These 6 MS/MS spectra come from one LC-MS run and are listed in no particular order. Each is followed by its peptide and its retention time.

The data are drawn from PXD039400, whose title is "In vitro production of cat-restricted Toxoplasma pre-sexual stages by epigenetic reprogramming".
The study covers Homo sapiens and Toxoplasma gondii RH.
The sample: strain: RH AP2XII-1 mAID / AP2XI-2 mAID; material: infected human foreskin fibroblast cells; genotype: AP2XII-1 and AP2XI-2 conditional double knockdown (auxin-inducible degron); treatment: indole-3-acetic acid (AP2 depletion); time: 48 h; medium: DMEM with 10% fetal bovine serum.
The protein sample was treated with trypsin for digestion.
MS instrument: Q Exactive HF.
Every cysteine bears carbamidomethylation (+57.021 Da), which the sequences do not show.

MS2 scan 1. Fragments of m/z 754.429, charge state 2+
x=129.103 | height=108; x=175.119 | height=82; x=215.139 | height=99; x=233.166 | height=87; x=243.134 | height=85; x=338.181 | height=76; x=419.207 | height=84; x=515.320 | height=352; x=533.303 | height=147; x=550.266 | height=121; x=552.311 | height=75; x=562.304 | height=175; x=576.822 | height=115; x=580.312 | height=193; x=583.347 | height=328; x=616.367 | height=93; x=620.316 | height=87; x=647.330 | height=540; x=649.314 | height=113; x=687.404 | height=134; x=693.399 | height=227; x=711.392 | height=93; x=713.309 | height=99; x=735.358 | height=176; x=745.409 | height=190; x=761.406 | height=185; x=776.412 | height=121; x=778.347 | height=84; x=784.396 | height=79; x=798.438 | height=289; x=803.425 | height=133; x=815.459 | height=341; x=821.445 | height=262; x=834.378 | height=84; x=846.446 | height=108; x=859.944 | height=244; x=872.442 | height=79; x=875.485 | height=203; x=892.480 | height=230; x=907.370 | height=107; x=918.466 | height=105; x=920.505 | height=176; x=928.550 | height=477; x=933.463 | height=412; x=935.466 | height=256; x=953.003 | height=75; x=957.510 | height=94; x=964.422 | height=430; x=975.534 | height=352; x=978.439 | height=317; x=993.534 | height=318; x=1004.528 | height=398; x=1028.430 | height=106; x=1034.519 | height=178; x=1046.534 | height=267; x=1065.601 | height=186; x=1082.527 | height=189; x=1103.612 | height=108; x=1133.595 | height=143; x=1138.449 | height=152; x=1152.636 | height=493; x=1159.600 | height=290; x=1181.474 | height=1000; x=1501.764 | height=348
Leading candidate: EIISHLQATPSLAK (confidence 0.99)
Annotated peaks:
x=129.103 | height=108 | annotation=y1-18; x=175.119 | height=82 | annotation=unassigned; x=215.139 | height=99 | annotation=a2; x=233.166 | height=87 | annotation=unassigned; x=243.134 | height=85 | annotation=b2; x=338.181 | height=76 | annotation=int. ISH; x=419.207 | height=84 | annotation=unassigned; x=515.320 | height=352 | annotation=y5; x=533.303 | height=147 | annotation=y10^2; x=550.266 | height=121 | annotation=unassigned; x=552.311 | height=75 | annotation=a5; x=562.304 | height=175 | annotation=b5-18; x=576.822 | height=115 | annotation=y11^2; x=580.312 | height=193 | annotation=b5; x=583.347 | height=328 | annotation=unassigned; x=616.367 | height=93 | annotation=y6; x=620.316 | height=87 | annotation=unassigned; x=647.330 | height=540 | annotation=unassigned; x=649.314 | height=113 | annotation=unassigned; x=687.404 | height=134 | annotation=y7; x=693.399 | height=227 | annotation=b6; x=711.392 | height=93 | annotation=unassigned; x=713.309 | height=99 | annotation=unassigned; x=735.358 | height=176 | annotation=unassigned; x=745.409 | height=190 | annotation=p-18^2; x=761.406 | height=185 | annotation=unassigned; x=776.412 | height=121 | annotation=unassigned; x=778.347 | height=84 | annotation=unassigned; x=784.396 | height=79 | annotation=unassigned; x=798.438 | height=289 | annotation=y8-17; x=803.425 | height=133 | annotation=unassigned; x=815.459 | height=341 | annotation=y8; x=821.445 | height=262 | annotation=b7; x=834.378 | height=84 | annotation=unassigned; x=846.446 | height=108 | annotation=unassigned; x=859.944 | height=244 | annotation=unassigned; x=872.442 | height=79 | annotation=unassigned; x=875.485 | height=203 | annotation=unassigned; x=892.480 | height=230 | annotation=b8; x=907.370 | height=107 | annotation=unassigned; x=918.466 | height=105 | annotation=unassigned; x=920.505 | height=176 | annotation=unassigned; x=928.550 | height=477 | annotation=y9; x=933.463 | height=412 | annotation=unassigned; x=935.466 | height=256 | annotation=unassigned; x=953.003 | height=75 | annotation=unassigned; x=957.510 | height=94 | annotation=unassigned; x=964.422 | height=430 | annotation=unassigned; x=975.534 | height=352 | annotation=b9-18; x=978.439 | height=317 | annotation=unassigned; x=993.534 | height=318 | annotation=b9; x=1004.528 | height=398 | annotation=unassigned; x=1028.430 | height=106 | annotation=unassigned; x=1034.519 | height=178 | annotation=unassigned; x=1046.534 | height=267 | annotation=unassigned; x=1065.601 | height=186 | annotation=y10; x=1082.527 | height=189 | annotation=unassigned; x=1103.612 | height=108 | annotation=unassigned; x=1133.595 | height=143 | annotation=unassigned; x=1138.449 | height=152 | annotation=unassigned; x=1152.636 | height=493 | annotation=y11; x=1159.600 | height=290 | annotation=b11-18; x=1181.474 | height=1000 | annotation=unassigned; x=1501.764 | height=348 | annotation=unassigned
Eluted at 70.7 min

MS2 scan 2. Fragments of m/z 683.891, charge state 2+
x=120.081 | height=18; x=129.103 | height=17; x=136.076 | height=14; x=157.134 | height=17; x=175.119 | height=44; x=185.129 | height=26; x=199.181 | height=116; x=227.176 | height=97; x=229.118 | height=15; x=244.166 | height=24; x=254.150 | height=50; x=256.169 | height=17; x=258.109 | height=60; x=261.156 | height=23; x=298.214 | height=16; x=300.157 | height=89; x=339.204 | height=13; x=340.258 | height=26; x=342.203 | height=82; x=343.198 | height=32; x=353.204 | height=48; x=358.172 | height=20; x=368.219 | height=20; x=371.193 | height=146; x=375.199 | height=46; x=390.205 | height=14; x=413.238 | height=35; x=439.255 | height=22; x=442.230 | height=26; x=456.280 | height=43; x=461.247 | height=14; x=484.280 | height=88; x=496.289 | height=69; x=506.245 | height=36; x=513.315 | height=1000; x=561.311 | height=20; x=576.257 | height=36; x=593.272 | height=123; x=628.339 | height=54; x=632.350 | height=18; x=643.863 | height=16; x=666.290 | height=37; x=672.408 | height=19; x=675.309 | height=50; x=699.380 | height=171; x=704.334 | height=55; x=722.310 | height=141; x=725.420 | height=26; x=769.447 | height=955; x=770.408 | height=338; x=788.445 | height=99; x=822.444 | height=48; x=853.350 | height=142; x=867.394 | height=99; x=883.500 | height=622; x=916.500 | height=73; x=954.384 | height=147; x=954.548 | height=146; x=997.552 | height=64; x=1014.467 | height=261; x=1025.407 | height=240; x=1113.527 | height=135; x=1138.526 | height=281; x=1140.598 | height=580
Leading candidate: ILDAAIAADPLQR (confidence 0.99)
Annotated peaks:
x=120.081 | height=18 | annotation=unassigned; x=129.103 | height=17 | annotation=unassigned; x=136.076 | height=14 | annotation=unassigned; x=157.134 | height=17 | annotation=int. AI-28; x=175.119 | height=44 | annotation=y1; x=185.129 | height=26 | annotation=int. AI; x=199.181 | height=116 | annotation=a2; x=227.176 | height=97 | annotation=b2; x=229.118 | height=15 | annotation=int. LD; x=244.166 | height=24 | annotation=unassigned; x=254.150 | height=50 | annotation=unassigned; x=256.169 | height=17 | annotation=unassigned; x=258.109 | height=60 | annotation=int. DAA; x=261.156 | height=23 | annotation=unassigned; x=298.214 | height=16 | annotation=unassigned; x=300.157 | height=89 | annotation=int. LDA; x=339.204 | height=13 | annotation=int. PLQ; x=340.258 | height=26 | annotation=unassigned; x=342.203 | height=82 | annotation=b3; x=343.198 | height=32 | annotation=unassigned; x=353.204 | height=48 | annotation=unassigned; x=358.172 | height=20 | annotation=unassigned; x=368.219 | height=20 | annotation=unassigned; x=371.193 | height=146 | annotation=int. LDAA; x=375.199 | height=46 | annotation=unassigned; x=390.205 | height=14 | annotation=unassigned; x=413.238 | height=35 | annotation=b4; x=439.255 | height=22 | annotation=unassigned; x=442.230 | height=26 | annotation=unassigned; x=456.280 | height=43 | annotation=a5; x=461.247 | height=14 | annotation=unassigned; x=484.280 | height=88 | annotation=b5; x=496.289 | height=69 | annotation=y4-17; x=506.245 | height=36 | annotation=unassigned; x=513.315 | height=1000 | annotation=y4; x=561.311 | height=20 | annotation=unassigned; x=576.257 | height=36 | annotation=unassigned; x=593.272 | height=123 | annotation=unassigned; x=628.339 | height=54 | annotation=y5; x=632.350 | height=18 | annotation=unassigned; x=643.863 | height=16 | annotation=unassigned; x=666.290 | height=37 | annotation=unassigned; x=672.408 | height=19 | annotation=unassigned; x=675.309 | height=50 | annotation=unassigned; x=699.380 | height=171 | annotation=y6; x=704.334 | height=55 | annotation=unassigned; x=722.310 | height=141 | annotation=unassigned; x=725.420 | height=26 | annotation=unassigned; x=769.447 | height=955 | annotation=unassigned; x=770.408 | height=338 | annotation=y7; x=788.445 | height=99 | annotation=unassigned; x=822.444 | height=48 | annotation=unassigned; x=853.350 | height=142 | annotation=unassigned; x=867.394 | height=99 | annotation=unassigned; x=883.500 | height=622 | annotation=y8; x=916.500 | height=73 | annotation=unassigned; x=954.384 | height=147 | annotation=unassigned; x=954.548 | height=146 | annotation=y9; x=997.552 | height=64 | annotation=unassigned; x=1014.467 | height=261 | annotation=unassigned; x=1025.407 | height=240 | annotation=unassigned; x=1113.527 | height=135 | annotation=unassigned; x=1138.526 | height=281 | annotation=unassigned; x=1140.598 | height=580 | annotation=y11
Probable second peptide in the scan: LLLATMESMNGGK, charge 2, m/z 682.85; its peaks: 261.16 = y3, 340.26 = b3, 375.20 = y4, 593.27 = y6, 722.31 = y7, 853.35 = y8, 1138.53 = y11
Eluted at 122.4 min

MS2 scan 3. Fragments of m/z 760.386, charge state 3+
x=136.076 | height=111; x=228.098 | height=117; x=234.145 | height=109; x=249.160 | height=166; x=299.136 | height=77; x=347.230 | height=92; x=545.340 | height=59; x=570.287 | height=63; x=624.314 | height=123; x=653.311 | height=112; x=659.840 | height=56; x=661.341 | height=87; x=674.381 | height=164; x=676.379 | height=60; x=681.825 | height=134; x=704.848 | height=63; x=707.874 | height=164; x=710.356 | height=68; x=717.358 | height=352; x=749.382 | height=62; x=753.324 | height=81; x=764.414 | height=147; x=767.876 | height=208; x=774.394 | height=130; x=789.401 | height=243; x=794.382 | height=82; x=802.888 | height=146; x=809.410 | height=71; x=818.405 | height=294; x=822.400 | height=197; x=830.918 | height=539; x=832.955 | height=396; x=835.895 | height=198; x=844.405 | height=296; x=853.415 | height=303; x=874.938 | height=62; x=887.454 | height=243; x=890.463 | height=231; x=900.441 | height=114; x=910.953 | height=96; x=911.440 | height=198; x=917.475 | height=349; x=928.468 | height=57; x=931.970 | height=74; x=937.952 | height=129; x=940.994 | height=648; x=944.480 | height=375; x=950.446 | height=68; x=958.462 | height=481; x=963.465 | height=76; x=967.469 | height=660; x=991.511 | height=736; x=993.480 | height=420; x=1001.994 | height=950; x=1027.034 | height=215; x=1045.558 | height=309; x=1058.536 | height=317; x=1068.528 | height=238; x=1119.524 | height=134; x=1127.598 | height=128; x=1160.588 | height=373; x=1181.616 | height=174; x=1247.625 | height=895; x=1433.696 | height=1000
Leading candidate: YLDNLNLWSDKQDEELRK (confidence 0.99)
Annotated peaks:
x=136.076 | height=111 | annotation=imm Y; x=228.098 | height=117 | annotation=unassigned; x=234.145 | height=109 | annotation=unassigned; x=249.160 | height=166 | annotation=a2; x=299.136 | height=77 | annotation=unassigned; x=347.230 | height=92 | annotation=unassigned; x=545.340 | height=59 | annotation=y4; x=570.287 | height=63 | annotation=unassigned; x=624.314 | height=123 | annotation=y10^2; x=653.311 | height=112 | annotation=unassigned; x=659.840 | height=56 | annotation=unassigned; x=661.341 | height=87 | annotation=unassigned; x=674.381 | height=164 | annotation=y5; x=676.379 | height=60 | annotation=unassigned; x=681.825 | height=134 | annotation=unassigned; x=704.848 | height=63 | annotation=unassigned; x=707.874 | height=164 | annotation=unassigned; x=710.356 | height=68 | annotation=unassigned; x=717.358 | height=352 | annotation=y11^2; x=749.382 | height=62 | annotation=unassigned; x=753.324 | height=81 | annotation=unassigned; x=764.414 | height=147 | annotation=unassigned; x=767.876 | height=208 | annotation=unassigned; x=774.394 | height=130 | annotation=unassigned; x=789.401 | height=243 | annotation=y6; x=794.382 | height=82 | annotation=b13-18^2; x=802.888 | height=146 | annotation=unassigned; x=809.410 | height=71 | annotation=unassigned; x=818.405 | height=294 | annotation=unassigned; x=822.400 | height=197 | annotation=y13-17^2; x=830.918 | height=539 | annotation=y13^2; x=832.955 | height=396 | annotation=unassigned; x=835.895 | height=198 | annotation=unassigned; x=844.405 | height=296 | annotation=unassigned; x=853.415 | height=303 | annotation=unassigned; x=874.938 | height=62 | annotation=unassigned; x=887.454 | height=243 | annotation=y14^2; x=890.463 | height=231 | annotation=unassigned; x=900.441 | height=114 | annotation=y7-17; x=910.953 | height=96 | annotation=unassigned; x=911.440 | height=198 | annotation=unassigned; x=917.475 | height=349 | annotation=y7; x=928.468 | height=57 | annotation=unassigned; x=931.970 | height=74 | annotation=unassigned; x=937.952 | height=129 | annotation=unassigned; x=940.994 | height=648 | annotation=unassigned; x=944.480 | height=375 | annotation=y15^2; x=950.446 | height=68 | annotation=unassigned; x=958.462 | height=481 | annotation=unassigned; x=963.465 | height=76 | annotation=unassigned; x=967.469 | height=660 | annotation=unassigned; x=991.511 | height=736 | annotation=unassigned; x=993.480 | height=420 | annotation=y16-17^2; x=1001.994 | height=950 | annotation=y16^2; x=1027.034 | height=215 | annotation=unassigned; x=1045.558 | height=309 | annotation=y8; x=1058.536 | height=317 | annotation=y17^2; x=1068.528 | height=238 | annotation=unassigned; x=1119.524 | height=134 | annotation=unassigned; x=1127.598 | height=128 | annotation=unassigned; x=1160.588 | height=373 | annotation=y9; x=1181.616 | height=174 | annotation=unassigned; x=1247.625 | height=895 | annotation=y10; x=1433.696 | height=1000 | annotation=y11
Eluted at 130.8 min

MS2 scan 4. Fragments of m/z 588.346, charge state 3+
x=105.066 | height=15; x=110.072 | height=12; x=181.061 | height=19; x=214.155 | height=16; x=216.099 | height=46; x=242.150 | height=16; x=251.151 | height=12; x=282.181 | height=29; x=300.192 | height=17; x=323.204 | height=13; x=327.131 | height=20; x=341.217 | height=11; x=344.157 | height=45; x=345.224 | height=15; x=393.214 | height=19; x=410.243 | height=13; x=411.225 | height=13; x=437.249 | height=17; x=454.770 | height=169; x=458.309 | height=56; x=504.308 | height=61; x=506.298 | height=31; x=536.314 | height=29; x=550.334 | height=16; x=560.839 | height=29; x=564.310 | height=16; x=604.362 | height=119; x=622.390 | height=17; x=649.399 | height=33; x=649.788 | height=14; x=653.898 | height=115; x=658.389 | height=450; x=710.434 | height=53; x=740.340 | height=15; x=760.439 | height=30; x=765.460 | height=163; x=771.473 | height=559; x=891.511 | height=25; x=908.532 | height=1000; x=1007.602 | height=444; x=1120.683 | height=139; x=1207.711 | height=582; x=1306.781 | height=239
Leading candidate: SQQLVSLVHLAEILGR (confidence 0.99)
Annotated peaks:
x=105.066 | height=15 | annotation=unassigned; x=110.072 | height=12 | annotation=imm H; x=181.061 | height=19 | annotation=unassigned; x=214.155 | height=16 | annotation=int. QL-28; x=216.099 | height=46 | annotation=b2; x=242.150 | height=16 | annotation=int. QL; x=251.151 | height=12 | annotation=int. HL; x=282.181 | height=29 | annotation=int. LVS-18; x=300.192 | height=17 | annotation=int. LVS; x=323.204 | height=13 | annotation=unassigned; x=327.131 | height=20 | annotation=b3-17; x=341.217 | height=11 | annotation=int. QLV; x=344.157 | height=45 | annotation=b3; x=345.224 | height=15 | annotation=y3; x=393.214 | height=19 | annotation=unassigned; x=410.243 | height=13 | annotation=unassigned; x=411.225 | height=13 | annotation=unassigned; x=437.249 | height=17 | annotation=int. SLVH; x=454.770 | height=169 | annotation=y8^2; x=458.309 | height=56 | annotation=y4; x=504.308 | height=61 | annotation=y9^2; x=506.298 | height=31 | annotation=unassigned; x=536.314 | height=29 | annotation=unassigned; x=550.334 | height=16 | annotation=unassigned; x=560.839 | height=29 | annotation=y10^2; x=564.310 | height=16 | annotation=unassigned; x=604.362 | height=119 | annotation=y11^2; x=622.390 | height=17 | annotation=unassigned; x=649.399 | height=33 | annotation=unassigned; x=649.788 | height=14 | annotation=unassigned; x=653.898 | height=115 | annotation=y12^2; x=658.389 | height=450 | annotation=y6; x=710.434 | height=53 | annotation=y13^2; x=740.340 | height=15 | annotation=unassigned; x=760.439 | height=30 | annotation=unassigned; x=765.460 | height=163 | annotation=y14-18^2; x=771.473 | height=559 | annotation=y7; x=891.511 | height=25 | annotation=y8-17; x=908.532 | height=1000 | annotation=y8; x=1007.602 | height=444 | annotation=y9; x=1120.683 | height=139 | annotation=y10; x=1207.711 | height=582 | annotation=y11; x=1306.781 | height=239 | annotation=y12
Eluted at 299.5 min

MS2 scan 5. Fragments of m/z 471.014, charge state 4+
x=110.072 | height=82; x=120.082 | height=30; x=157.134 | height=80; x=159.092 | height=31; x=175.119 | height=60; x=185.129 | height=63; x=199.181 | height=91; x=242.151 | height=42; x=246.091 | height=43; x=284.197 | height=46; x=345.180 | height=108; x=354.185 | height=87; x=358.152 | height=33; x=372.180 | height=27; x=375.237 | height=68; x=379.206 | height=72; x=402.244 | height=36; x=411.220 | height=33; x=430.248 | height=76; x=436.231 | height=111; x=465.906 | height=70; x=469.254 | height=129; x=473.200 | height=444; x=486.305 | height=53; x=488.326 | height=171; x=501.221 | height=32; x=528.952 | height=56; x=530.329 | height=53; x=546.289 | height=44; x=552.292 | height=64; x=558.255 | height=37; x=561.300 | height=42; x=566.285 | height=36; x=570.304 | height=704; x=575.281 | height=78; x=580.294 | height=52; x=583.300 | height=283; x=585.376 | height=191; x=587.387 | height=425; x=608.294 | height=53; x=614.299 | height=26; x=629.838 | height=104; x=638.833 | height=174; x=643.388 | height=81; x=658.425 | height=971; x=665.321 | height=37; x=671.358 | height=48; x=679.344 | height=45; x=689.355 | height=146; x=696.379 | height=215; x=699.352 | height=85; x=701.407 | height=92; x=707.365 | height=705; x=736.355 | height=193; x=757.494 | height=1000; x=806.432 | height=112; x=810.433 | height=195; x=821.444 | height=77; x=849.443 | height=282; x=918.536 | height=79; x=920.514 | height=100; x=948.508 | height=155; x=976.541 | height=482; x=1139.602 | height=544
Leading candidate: LLAGLHHYGLVHTFFR (confidence 0.99)
Annotated peaks:
x=110.072 | height=82 | annotation=imm H; x=120.082 | height=30 | annotation=imm F; x=157.134 | height=80 | annotation=unassigned; x=159.092 | height=31 | annotation=unassigned; x=175.119 | height=60 | annotation=y1; x=185.129 | height=63 | annotation=unassigned; x=199.181 | height=91 | annotation=a2; x=242.151 | height=42 | annotation=int. LAG; x=246.091 | height=43 | annotation=unassigned; x=284.197 | height=46 | annotation=unassigned; x=345.180 | height=108 | annotation=y5-18^2; x=354.185 | height=87 | annotation=y5^2; x=358.152 | height=33 | annotation=int. HYG; x=372.180 | height=27 | annotation=unassigned; x=375.237 | height=68 | annotation=unassigned; x=379.206 | height=72 | annotation=unassigned; x=402.244 | height=36 | annotation=unassigned; x=411.220 | height=33 | annotation=unassigned; x=430.248 | height=76 | annotation=unassigned; x=436.231 | height=111 | annotation=unassigned; x=465.906 | height=70 | annotation=unassigned; x=469.254 | height=129 | annotation=y3; x=473.200 | height=444 | annotation=unassigned; x=486.305 | height=53 | annotation=unassigned; x=488.326 | height=171 | annotation=unassigned; x=501.221 | height=32 | annotation=unassigned; x=528.952 | height=56 | annotation=unassigned; x=530.329 | height=53 | annotation=unassigned; x=546.289 | height=44 | annotation=unassigned; x=552.292 | height=64 | annotation=y14^3; x=558.255 | height=37 | annotation=unassigned; x=561.300 | height=42 | annotation=y9-18^2; x=566.285 | height=36 | annotation=unassigned; x=570.304 | height=704 | annotation=y4; x=575.281 | height=78 | annotation=unassigned; x=580.294 | height=52 | annotation=unassigned; x=583.300 | height=283 | annotation=unassigned; x=585.376 | height=191 | annotation=unassigned; x=587.387 | height=425 | annotation=unassigned; x=608.294 | height=53 | annotation=unassigned; x=614.299 | height=26 | annotation=unassigned; x=629.838 | height=104 | annotation=unassigned; x=638.833 | height=174 | annotation=y10^2; x=643.388 | height=81 | annotation=unassigned; x=658.425 | height=971 | annotation=unassigned; x=665.321 | height=37 | annotation=unassigned; x=671.358 | height=48 | annotation=unassigned; x=679.344 | height=45 | annotation=unassigned; x=689.355 | height=146 | annotation=y5-18; x=696.379 | height=215 | annotation=unassigned; x=699.352 | height=85 | annotation=unassigned; x=701.407 | height=92 | annotation=unassigned; x=707.365 | height=705 | annotation=y5; x=736.355 | height=193 | annotation=unassigned; x=757.494 | height=1000 | annotation=unassigned; x=806.432 | height=112 | annotation=y6; x=810.433 | height=195 | annotation=unassigned; x=821.444 | height=77 | annotation=unassigned; x=849.443 | height=282 | annotation=unassigned; x=918.536 | height=79 | annotation=unassigned; x=920.514 | height=100 | annotation=unassigned; x=948.508 | height=155 | annotation=unassigned; x=976.541 | height=482 | annotation=y8; x=1139.602 | height=544 | annotation=y9
Eluted at 150.2 min

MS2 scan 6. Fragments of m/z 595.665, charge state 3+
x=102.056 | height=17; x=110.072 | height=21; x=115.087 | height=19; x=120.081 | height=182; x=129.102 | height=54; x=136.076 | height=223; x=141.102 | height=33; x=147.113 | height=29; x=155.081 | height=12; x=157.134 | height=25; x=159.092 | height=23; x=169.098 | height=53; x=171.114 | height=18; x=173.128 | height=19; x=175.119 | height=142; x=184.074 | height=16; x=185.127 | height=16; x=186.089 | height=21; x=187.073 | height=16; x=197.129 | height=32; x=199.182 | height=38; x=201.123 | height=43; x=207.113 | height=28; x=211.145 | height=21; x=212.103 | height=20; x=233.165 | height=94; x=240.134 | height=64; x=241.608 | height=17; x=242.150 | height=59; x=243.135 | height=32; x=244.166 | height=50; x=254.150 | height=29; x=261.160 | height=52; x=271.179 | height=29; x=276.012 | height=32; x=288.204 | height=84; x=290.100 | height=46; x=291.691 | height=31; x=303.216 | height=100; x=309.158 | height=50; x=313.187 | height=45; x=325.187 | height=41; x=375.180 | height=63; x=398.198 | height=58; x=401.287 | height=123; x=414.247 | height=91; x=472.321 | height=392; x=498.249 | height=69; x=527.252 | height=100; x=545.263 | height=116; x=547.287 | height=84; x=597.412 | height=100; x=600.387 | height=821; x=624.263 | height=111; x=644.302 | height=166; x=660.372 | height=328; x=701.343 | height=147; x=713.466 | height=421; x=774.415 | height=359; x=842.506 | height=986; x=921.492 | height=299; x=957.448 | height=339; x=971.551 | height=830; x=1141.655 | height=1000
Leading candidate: AASSDIVGLEELQAIIR (confidence 0.99)
Annotated peaks:
x=102.056 | height=17 | annotation=imm E; x=110.072 | height=21 | annotation=unassigned; x=115.087 | height=19 | annotation=a2; x=120.081 | height=182 | annotation=unassigned; x=129.102 | height=54 | annotation=unassigned; x=136.076 | height=223 | annotation=unassigned; x=141.102 | height=33 | annotation=unassigned; x=147.113 | height=29 | annotation=unassigned; x=155.081 | height=12 | annotation=unassigned; x=157.134 | height=25 | annotation=int. AI-28; x=159.092 | height=23 | annotation=unassigned; x=169.098 | height=53 | annotation=unassigned; x=171.114 | height=18 | annotation=int. GL; x=173.128 | height=19 | annotation=unassigned; x=175.119 | height=142 | annotation=y1; x=184.074 | height=16 | annotation=unassigned; x=185.127 | height=16 | annotation=int. AI; x=186.089 | height=21 | annotation=unassigned; x=187.073 | height=16 | annotation=unassigned; x=197.129 | height=32 | annotation=unassigned; x=199.182 | height=38 | annotation=unassigned; x=201.123 | height=43 | annotation=unassigned; x=207.113 | height=28 | annotation=unassigned; x=211.145 | height=21 | annotation=unassigned; x=212.103 | height=20 | annotation=b3-18; x=233.165 | height=94 | annotation=unassigned; x=240.134 | height=64 | annotation=unassigned; x=241.608 | height=17 | annotation=unassigned; x=242.150 | height=59 | annotation=int. LQ; x=243.135 | height=32 | annotation=int. LE; x=244.166 | height=50 | annotation=unassigned; x=254.150 | height=29 | annotation=unassigned; x=261.160 | height=52 | annotation=unassigned; x=271.179 | height=29 | annotation=y2-17; x=276.012 | height=32 | annotation=unassigned; x=288.204 | height=84 | annotation=y2; x=290.100 | height=46 | annotation=int. SSD; x=291.691 | height=31 | annotation=unassigned; x=303.216 | height=100 | annotation=unassigned; x=309.158 | height=50 | annotation=unassigned; x=313.187 | height=45 | annotation=int. LQA; x=325.187 | height=41 | annotation=unassigned; x=375.180 | height=63 | annotation=unassigned; x=398.198 | height=58 | annotation=unassigned; x=401.287 | height=123 | annotation=y3; x=414.247 | height=91 | annotation=unassigned; x=472.321 | height=392 | annotation=y4; x=498.249 | height=69 | annotation=unassigned; x=527.252 | height=100 | annotation=b6-18; x=545.263 | height=116 | annotation=b6; x=547.287 | height=84 | annotation=unassigned; x=597.412 | height=100 | annotation=unassigned; x=600.387 | height=821 | annotation=y5; x=624.263 | height=111 | annotation=unassigned; x=644.302 | height=166 | annotation=unassigned; x=660.372 | height=328 | annotation=unassigned; x=701.343 | height=147 | annotation=b8; x=713.466 | height=421 | annotation=y6; x=774.415 | height=359 | annotation=unassigned; x=842.506 | height=986 | annotation=y7; x=921.492 | height=299 | annotation=unassigned; x=957.448 | height=339 | annotation=unassigned; x=971.551 | height=830 | annotation=y8; x=1141.655 | height=1000 | annotation=y10
Eluted at 285.8 min